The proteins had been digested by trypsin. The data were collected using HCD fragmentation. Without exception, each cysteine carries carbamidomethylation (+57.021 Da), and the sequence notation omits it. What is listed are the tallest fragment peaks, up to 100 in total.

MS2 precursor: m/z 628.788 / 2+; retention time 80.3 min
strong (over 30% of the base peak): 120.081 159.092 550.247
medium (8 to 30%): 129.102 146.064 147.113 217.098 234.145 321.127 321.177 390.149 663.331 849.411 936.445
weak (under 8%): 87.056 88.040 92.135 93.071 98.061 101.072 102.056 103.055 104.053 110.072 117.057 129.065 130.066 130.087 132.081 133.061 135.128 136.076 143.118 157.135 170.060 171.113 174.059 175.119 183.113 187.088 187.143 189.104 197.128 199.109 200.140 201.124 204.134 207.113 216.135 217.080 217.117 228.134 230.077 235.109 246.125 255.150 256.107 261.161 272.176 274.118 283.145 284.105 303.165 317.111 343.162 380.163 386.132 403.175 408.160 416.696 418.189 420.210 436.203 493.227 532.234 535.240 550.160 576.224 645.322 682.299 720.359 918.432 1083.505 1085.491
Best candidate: (+42.01)-MFSWLGGDSSK [0.99]
PTMs: acetylation on the N-terminus | Formula: C56H81N13O18S | Matched intensity: 83% | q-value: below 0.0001 | Order taken from the database: none
Labelled peaks: 88.040 is imm. D, 104.053 is imm. M, 120.081 is imm. F, 129.102 is y1-H2O+, 130.087 is y1-NH3+, 143.118 is int(LG-CO), 146.064 is a1+, 147.113 is y1+, 159.092 is imm. W, 171.113 is int(LG), 174.059 is b1+, 207.113 is int(FS-CO), 216.135 is y2-H2O+, 217.098 is int(FS-H2O), 217.117 is y2-NH3+, 228.134 is int(LGG), 230.077 is int(GGD), 234.145 is y2+, 235.109 is int(FS), 246.125 is int(SW-CO), 256.107 is int(SW-H2O), 274.118 is int(SW), 303.165 is y3-H2O+, 317.111 is int(GGDS), 321.127 is b2+, 321.177 is y3+, 343.162 is int(LGGD), 380.163 is a3+, 390.149 is b3-H2O+, 408.160 is b3+, 416.696 is y8-NH3++, 418.189 is y4-H2O+, 436.203 is y4+, 493.227 is y5+, 532.234 is y6-H2O+, 550.247 is y6+, 576.224 is b4-H2O+, 645.322 is y7-H2O+, 663.331 is y7+, 849.411 is y8+, 918.432 is y9-H2O+, 936.445 is y9+, 1083.505 is y10+